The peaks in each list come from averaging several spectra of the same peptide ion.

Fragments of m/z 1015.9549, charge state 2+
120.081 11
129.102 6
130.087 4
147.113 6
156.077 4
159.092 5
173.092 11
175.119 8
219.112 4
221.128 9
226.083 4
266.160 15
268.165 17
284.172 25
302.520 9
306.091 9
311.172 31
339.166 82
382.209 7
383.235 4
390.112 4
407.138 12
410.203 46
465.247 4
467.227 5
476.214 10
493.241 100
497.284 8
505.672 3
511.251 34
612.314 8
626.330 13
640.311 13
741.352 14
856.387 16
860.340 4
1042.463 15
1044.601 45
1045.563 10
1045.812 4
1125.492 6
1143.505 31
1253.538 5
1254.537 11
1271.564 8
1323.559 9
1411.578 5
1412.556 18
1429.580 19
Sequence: QNLATFC(-18.01)QTWDDENVHK (99%)
Mods: dehydration on C7; Formula: C88H127N25O29S; Theoretical neutral mass: 2029.8952 Da; Intensity explained: 50%; Bond coverage: 10 of 16; Stretches of unproven order: Q1-C7
Peaks accounted for: {"y(1)": 147.113, "y(2)": 284.172, "y(3)": 383.235, "y(4)": 497.284, "y(5)": 626.330, "y(6)": 741.352, "y(7)": 856.387, "y(8)": 1042.463, "y(9)": 1143.505, "y(10)": 1271.564, "y(1)-H2O": 129.102, "y(1)-NH3": 130.087, "y(2)-H2O": 266.160, "y(9)-H2O": 1125.492, "y(10)-H2O": 1253.538, "y(10)-NH3": 1254.537, "b(2)-NH3": 226.083, "b(3)-NH3": 339.166, "b(4)-NH3": 410.203, "b(5)-NH3": 511.251, "int. AT": 173.092, "F immonium": 120.081, "W immonium": 159.092}

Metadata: Source organism: Escherichia coli. Fragment ions were generated by HCD.